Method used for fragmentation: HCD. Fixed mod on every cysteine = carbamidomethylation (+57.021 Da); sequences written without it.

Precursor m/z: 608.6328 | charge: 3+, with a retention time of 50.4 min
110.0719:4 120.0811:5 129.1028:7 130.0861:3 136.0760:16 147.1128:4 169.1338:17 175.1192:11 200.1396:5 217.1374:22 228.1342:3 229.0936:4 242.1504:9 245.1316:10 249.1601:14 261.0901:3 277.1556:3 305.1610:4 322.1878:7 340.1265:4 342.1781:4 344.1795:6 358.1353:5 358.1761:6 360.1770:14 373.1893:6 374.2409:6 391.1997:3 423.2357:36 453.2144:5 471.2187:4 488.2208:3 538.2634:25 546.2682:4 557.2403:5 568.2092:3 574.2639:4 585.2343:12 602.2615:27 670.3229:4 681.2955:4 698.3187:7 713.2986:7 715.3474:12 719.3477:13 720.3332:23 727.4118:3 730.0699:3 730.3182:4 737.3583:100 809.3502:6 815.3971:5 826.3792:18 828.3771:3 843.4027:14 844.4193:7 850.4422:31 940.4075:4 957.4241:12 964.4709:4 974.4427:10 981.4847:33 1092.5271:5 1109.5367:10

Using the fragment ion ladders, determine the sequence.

Precursor neutral mass is 1822.877 Da (m/z 608.6328, charge state 3+).

y series read C-terminus first; origin at water plus a proton (19.018):
y1 175.1192: +156.1014 = R
y2 322.1878: +147.0686 = F
y3 423.2357: +101.0479 = T
y4 538.2634: +115.0277 = D
y6 737.3583: +199.0949 = a gap consistent with A + Q
y7 850.4422: +113.0839 = L/I
y8 981.4847: +131.0425 = M
y9 1109.5367: +128.0520 = Q
Remainder from the last y ion to MH+: 714.35 = unidentified residues

Here is the b series, read from the N-terminus and starting from a proton (1.007):
b2 245.1316: +244.1243 = a gap consistent with F + P, or L/I + M
b4 488.2208: +243.0892 = a gap consistent with D + Q, or E + N, or G + W
b5 602.2615: +114.0407 = N
b6 715.3474: +113.0859 = L/I
b7 843.4027: +128.0553 = Q
b8 974.4427: +131.0400 = M

That gives [244.1243][243.0892]NLQML[199.0949]DTFR; these steps do not settle the rest. L = Leu or Ile.

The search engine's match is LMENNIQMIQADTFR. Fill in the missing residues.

Gap 244.1243 -> LM (244.125)
Gap 243.0892 -> EN (243.086)
Gap 199.0949 -> QA (199.096)
Total: 1822.871 Da calculated, 1822.877 Da from the precursor.

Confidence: 99%
Annotated peaks: 120.0811 is immonium F, 175.1192 is y1, 200.1396 is internal-NI-28, 217.1374 is a2, 228.1342 is internal-NI, 229.0936 is internal-NN, 242.1504 is internal-IQ, 245.1316 is b2, 261.0901 is internal-ME, 305.1610 is y2-17, 322.1878 is y2, 340.1265 is internal-ENN-18, 342.1781 is internal-NNI, 358.1353 is internal-ENN, 360.1770 is y6-18^2+, 373.1893 is internal-IQM, 423.2357 is y3, 471.2187 is internal-ENNI, 488.2208 is b4, 538.2634 is y4, 546.2682 is y9-18^2+, 574.2639 is a5, 585.2343 is b5-17, 602.2615 is b5, 698.3187 is b6-17, 715.3474 is b6, 719.3477 is y6-18, 720.3332 is y6-17, 737.3583 is y6, 826.3792 is b7-17, 843.4027 is b7, 850.4422 is y7, 957.4241 is b8-17, 974.4427 is b8, 981.4847 is y8, 1109.5367 is y9